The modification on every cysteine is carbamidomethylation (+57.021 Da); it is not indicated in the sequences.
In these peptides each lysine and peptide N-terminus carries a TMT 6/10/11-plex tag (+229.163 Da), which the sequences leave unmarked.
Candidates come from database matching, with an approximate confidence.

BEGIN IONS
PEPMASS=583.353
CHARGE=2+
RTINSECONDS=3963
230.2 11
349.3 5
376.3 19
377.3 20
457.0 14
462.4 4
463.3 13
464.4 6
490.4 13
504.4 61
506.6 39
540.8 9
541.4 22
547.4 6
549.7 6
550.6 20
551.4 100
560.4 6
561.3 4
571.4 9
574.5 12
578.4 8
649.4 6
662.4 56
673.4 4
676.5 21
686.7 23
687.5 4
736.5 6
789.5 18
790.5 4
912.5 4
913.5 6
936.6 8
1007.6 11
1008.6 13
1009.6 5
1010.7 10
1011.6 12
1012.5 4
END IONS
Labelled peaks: 349.3 (a1) | 376.3 (y1) | 377.3 (b1) | 462.4 (a2) | 490.4 (b2) | 504.4 (y3) | 547.4 (b3) | 574.5 (precursor-H2O(2+)) | 662.4 (b4) | 676.5 (y5) | 789.5 (y6) | 790.5 (b6)
Sequences that fit:
- FIGDGAK 0.98
PTMs: only the fixed ones
Formula: C48[13C]8H90N10[15N]2O14
Explained intensity: 38%
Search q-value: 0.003
Protein match: 26S proteasome regulatory subunit 6A (PSMC3, P17980)
Protein's organism: Homo sapiens
Observed mass: 1164.691 Da
Termini: one end was not made by the enzyme
Order not fixed by the main ion series: G5-A6

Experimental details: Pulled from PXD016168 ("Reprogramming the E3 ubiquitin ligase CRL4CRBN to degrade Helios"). The sample under study is from Homo sapiens. Sample conditions: run type: fraction series; strain: Jurkat; material: cells; health: T-cell acute lymphoblastic leukemia cell line; time: 4 hours; tmt channels: vehicle (DMSO) x3, ALV1 1 µM, ALV2 1 µM; fraction: 19. Cleaved with trypsin. Spectra from Orbitrap Fusion Lumos, fragmentation method CID. Fragment masses are of low resolution, good to about 0.5 m/z.